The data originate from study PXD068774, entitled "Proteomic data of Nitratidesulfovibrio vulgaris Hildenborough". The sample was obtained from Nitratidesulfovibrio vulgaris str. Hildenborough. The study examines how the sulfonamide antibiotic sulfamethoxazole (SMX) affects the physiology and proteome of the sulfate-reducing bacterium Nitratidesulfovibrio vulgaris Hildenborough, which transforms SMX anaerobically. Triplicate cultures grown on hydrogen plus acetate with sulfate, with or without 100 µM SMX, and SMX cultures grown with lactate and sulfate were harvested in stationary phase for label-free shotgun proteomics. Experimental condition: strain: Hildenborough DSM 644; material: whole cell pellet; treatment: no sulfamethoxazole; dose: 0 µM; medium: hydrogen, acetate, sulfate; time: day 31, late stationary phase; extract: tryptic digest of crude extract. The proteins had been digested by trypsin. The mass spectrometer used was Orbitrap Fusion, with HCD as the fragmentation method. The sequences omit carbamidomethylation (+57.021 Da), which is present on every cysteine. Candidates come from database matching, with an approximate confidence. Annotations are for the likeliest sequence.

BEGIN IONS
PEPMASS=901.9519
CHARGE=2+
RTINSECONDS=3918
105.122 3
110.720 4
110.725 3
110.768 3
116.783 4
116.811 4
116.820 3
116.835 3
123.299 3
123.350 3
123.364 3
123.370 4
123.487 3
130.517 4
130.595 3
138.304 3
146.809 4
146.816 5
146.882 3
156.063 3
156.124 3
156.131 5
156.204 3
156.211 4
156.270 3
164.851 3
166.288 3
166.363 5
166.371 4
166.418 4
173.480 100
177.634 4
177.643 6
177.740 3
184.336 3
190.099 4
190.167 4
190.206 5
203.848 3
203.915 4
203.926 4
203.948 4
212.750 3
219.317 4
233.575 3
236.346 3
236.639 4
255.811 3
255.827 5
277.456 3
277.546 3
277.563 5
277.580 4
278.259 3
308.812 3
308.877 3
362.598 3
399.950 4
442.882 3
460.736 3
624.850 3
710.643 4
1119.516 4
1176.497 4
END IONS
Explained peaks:
1119.516: y11
Assignment: VASIVVDGEVVGGEGMER (60%) or something unlisted (40%)
Measured neutral mass: 1801.889 Da